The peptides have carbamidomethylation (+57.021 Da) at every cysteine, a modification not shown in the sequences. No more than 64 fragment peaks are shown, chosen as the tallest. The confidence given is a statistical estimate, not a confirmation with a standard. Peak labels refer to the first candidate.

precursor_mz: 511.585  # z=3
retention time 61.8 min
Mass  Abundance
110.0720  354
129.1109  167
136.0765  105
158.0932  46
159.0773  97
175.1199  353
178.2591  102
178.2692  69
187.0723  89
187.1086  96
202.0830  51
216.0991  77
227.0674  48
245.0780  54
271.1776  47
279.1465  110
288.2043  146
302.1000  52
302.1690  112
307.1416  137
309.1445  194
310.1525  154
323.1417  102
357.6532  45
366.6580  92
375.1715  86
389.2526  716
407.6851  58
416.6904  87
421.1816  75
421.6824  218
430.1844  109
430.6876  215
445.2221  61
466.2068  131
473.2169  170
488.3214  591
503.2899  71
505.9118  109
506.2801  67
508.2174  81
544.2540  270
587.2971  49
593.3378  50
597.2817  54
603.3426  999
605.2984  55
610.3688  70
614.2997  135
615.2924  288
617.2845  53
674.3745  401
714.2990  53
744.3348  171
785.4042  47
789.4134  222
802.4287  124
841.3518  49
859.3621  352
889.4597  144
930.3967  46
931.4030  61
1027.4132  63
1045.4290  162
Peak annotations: 175.12 = y1 +R | 288.20 = y2 +L | 389.25 = y3 +T | 488.32 = y4 +V | 603.34 = y5 +D | 789.41 = y7 +DA | 310.15 = b3 +ATH | 473.22 = b4 +Y | 544.25 = b5 +A | 615.29 = b6 +A | 744.33 = b7 +E | 859.36 = b8 +D | 430.18 = b8++ | 930.40 = b9 +A | 1045.43 = b10 +D | 158.09 = y1-NH3 | 271.18 = y2-NH3 | 597.28 = b6-H2O | 841.35 = b8-H2O | 421.18 = b8-H2O++ | 1027.41 = b10-H2O | 445.22 = a4 | 587.30 = a6 | 505.91 = precursor-NH3+++ | 159.08 = int DA-CO | 187.07 = int DA | 227.07 = int ED-H2O | 245.08 = int ED | 302.10 = int DAD | 110.07 = H immonium | 136.08 = Y immonium
Proposed peptides:
1) ATHYAAEDADVTLR - secure, 99%
Formula: C65H101N19O24 | Share of listed intensity explained: 63% | Bond coverage: 11 of 13 | Protein: DNA polymerase I (polA, Q2KDW0) | Taxon: Rhizobium etli | Precursor neutral mass: 1531.733 Da | Order not fixed by the main ion series: A1-H3

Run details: Source species: Rhizobium etli CFN 42. The sample: strain: CFN42; material: bacteroids from root nodules; setting: symbiosis with Phaseolus vulgaris; time: 18 days post-inoculation. Digested with trypsin. MS instrument: LTQ | fragmentation: HCD.